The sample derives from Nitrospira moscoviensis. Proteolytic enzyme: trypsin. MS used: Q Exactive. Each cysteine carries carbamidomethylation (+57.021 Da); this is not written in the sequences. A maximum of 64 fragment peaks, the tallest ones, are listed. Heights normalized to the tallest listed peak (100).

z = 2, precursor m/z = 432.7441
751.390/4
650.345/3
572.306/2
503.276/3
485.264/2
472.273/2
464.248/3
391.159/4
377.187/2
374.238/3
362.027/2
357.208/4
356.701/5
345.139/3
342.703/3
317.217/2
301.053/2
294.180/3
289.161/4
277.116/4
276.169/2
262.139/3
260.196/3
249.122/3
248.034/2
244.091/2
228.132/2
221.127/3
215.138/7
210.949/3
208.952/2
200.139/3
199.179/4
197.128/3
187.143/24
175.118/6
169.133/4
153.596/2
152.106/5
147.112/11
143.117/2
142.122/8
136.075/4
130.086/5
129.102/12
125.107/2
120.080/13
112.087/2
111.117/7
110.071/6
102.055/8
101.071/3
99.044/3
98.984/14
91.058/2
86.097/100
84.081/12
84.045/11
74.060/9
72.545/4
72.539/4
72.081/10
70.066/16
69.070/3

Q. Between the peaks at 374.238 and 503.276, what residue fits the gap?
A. They sit 129.038 apart, and that matches glutamate (E) (residue mass 129.043).

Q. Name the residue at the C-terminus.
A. That is lysine (K).

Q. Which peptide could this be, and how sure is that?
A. LTFENIK
Estimated confidence: 99%

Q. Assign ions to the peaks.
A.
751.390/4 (y6+)
650.345/3 (y5+)
572.306/2 (?)
503.276/3 (y4+)
485.264/2 (y4-H2O+)
472.273/2 (?)
464.248/3 (?)
391.159/4 (int(FEN))
377.187/2 (?)
374.238/3 (y3+)
362.027/2 (?)
357.208/4 (y3-NH3+)
356.701/5 (?)
345.139/3 (?)
342.703/3 (?)
317.217/2 (?)
301.053/2 (?)
294.180/3 (?)
289.161/4 (?)
277.116/4 (int(FE))
276.169/2 (?)
262.139/3 (?)
260.196/3 (y2+)
249.122/3 (int(TF))
248.034/2 (?)
244.091/2 (int(EN))
228.132/2 (int(NI))
221.127/3 (int(TF-CO))
215.138/7 (b2+)
210.949/3 (?)
208.952/2 (?)
200.139/3 (int(NI-CO))
199.179/4 (?)
197.128/3 (b2-H2O+)
187.143/24 (a2+)
175.118/6 (?)
169.133/4 (?)
153.596/2 (?)
152.106/5 (?)
147.112/11 (y1+)
143.117/2 (?)
142.122/8 (?)
136.075/4 (?)
130.086/5 (y1-NH3+)
129.102/12 (y1-H2O+)
125.107/2 (?)
120.080/13 (imm(F))
112.087/2 (?)
111.117/7 (?)
110.071/6 (?)
102.055/8 (imm(E))
101.071/3 (?)
99.044/3 (?)
98.984/14 (?)
91.058/2 (?)
86.097/100 (imm(L/I))
84.081/12 (imm(K-NH3))
84.045/11 (imm(E-H2O))
74.060/9 (imm(T))
72.545/4 (?)
72.539/4 (?)
72.081/10 (?)
70.066/16 (?)
69.070/3 (?)